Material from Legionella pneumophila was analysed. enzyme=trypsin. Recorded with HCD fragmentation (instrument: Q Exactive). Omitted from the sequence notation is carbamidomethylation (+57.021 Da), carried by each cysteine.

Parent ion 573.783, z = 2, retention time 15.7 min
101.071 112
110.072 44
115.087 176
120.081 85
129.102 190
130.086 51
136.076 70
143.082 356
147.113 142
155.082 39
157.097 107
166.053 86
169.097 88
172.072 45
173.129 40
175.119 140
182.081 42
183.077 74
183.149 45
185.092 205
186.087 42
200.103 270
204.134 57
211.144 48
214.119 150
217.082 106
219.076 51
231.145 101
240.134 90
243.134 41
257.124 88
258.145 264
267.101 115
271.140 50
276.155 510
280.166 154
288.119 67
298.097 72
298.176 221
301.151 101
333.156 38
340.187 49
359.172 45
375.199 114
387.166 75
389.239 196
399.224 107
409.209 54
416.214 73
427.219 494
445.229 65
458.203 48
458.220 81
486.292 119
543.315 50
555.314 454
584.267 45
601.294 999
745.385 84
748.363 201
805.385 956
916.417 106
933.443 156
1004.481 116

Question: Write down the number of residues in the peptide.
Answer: Number of residues: 11.

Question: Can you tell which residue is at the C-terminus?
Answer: The residue is arginine (R).

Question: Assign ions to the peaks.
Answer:
mz,ion
101.071,Q immonium
115.087,a(2)
120.081,F immonium
143.082,b(2)
175.119,y(1)
214.119,b(3)
257.124,AQG internal
271.140,AAQ internal
301.151,y(5)++
333.156,QGF internal
375.199,y(3)
458.220,y(8)-H2O++
584.267,y(5)-NH3
601.294,y(5)
748.363,y(6)
805.385,y(7)
916.417,y(8)-NH3
933.443,y(8)
1004.481,y(9)

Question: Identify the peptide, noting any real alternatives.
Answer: AAAQGFPEAER
Assignment confidence: 0.99

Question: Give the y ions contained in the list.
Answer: y1, y3, y5, y6, y7, y8 and y9.